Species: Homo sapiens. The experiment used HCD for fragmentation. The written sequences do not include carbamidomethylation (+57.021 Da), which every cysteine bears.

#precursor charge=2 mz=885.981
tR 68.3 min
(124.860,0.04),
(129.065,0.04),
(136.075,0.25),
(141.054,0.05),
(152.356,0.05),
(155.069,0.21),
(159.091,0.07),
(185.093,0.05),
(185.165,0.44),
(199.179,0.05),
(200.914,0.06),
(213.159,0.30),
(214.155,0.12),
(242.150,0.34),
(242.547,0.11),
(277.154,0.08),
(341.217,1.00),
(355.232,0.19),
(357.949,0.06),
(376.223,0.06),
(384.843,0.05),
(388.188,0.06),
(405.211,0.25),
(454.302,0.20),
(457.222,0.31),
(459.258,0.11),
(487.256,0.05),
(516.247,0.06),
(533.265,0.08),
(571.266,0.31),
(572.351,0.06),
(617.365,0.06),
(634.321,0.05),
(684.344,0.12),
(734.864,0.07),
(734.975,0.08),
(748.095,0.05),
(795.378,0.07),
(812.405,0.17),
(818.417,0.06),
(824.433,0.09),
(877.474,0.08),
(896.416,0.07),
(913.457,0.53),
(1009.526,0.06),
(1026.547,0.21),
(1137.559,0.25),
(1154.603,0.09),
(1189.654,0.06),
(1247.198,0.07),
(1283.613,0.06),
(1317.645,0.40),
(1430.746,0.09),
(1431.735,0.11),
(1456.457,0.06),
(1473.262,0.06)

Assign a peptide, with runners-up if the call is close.
1) VLQLYQITQINHGLM, 0.99

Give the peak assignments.
136.08 [imm Y]; 185.17 [a2]; 213.16 [b2]; 214.16 [internal LQ-28]; 242.15 [internal LQ]; 277.15 [internal LY]; 341.22 [b3]; 355.23 [internal LQL]; 405.21 [internal QLY]; 454.30 [b4]; 457.22 [y4]; 571.27 [y5]; 617.37 [b5]; 684.34 [y6]; 795.38 [y7-17]; 812.41 [y7]; 877.47 [p-17^2+]; 896.42 [y8-17]; 913.46 [y8]; 1009.53 [y9-17]; 1026.55 [y9]; 1137.56 [y10-17]; 1154.60 [y10]; 1317.65 [y11]; 1430.75 [y12]